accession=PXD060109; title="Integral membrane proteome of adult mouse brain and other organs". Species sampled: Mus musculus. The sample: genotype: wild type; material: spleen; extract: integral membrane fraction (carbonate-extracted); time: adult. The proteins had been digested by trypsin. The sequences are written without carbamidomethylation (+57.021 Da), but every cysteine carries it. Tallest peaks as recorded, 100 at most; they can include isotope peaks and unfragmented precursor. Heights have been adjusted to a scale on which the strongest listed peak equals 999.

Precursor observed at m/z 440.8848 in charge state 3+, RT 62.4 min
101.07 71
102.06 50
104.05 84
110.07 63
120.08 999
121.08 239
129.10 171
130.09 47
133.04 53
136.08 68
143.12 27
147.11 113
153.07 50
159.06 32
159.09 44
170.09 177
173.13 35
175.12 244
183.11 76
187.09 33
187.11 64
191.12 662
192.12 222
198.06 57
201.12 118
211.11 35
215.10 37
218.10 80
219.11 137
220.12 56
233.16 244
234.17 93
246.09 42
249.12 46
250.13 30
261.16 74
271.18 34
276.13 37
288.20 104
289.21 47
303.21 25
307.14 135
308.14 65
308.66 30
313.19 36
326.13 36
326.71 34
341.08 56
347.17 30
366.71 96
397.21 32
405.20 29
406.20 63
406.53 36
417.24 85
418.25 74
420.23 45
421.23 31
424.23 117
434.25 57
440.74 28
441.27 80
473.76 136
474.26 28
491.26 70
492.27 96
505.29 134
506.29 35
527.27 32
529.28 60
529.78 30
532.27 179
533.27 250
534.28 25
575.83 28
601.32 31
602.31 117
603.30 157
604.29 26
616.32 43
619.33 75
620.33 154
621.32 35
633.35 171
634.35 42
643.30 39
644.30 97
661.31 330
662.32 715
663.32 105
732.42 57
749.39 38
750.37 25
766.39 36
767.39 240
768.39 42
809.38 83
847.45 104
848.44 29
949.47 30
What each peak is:
mz,ion
175.12,y1 +R
303.21,y2 +K
434.25,y3 +M
505.29,y4 +A
633.35,y5 +Q
732.42,y6 +V
366.71,y6++
847.45,y7 +D
424.23,y7++
473.76,y8++ +V
246.09,b2 +NM
616.32,y5-NH3
308.66,y5-NH3++
529.28,y9-H2O++
218.10,a2
101.07,immonium Q
102.06,immonium E
104.05,immonium M
474.26,y8++ isotope
506.29,y4 isotope
529.78,y9-H2O++ isotope
634.35,y5 isotope
Best hit: NMEVDVQAMKR, very high, 99%
Modified residues: none
Theoretical neutral mass: 1319.6326 Da
Share of listed intensity explained: 17%
Bond coverage: 9 of 10
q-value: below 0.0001
From protein: Sphingosine-1-phosphate lyase 1 (Sgpl1, Q8R0X7)
Taxon: Mus musculus
Stretches of unproven order: N1-M2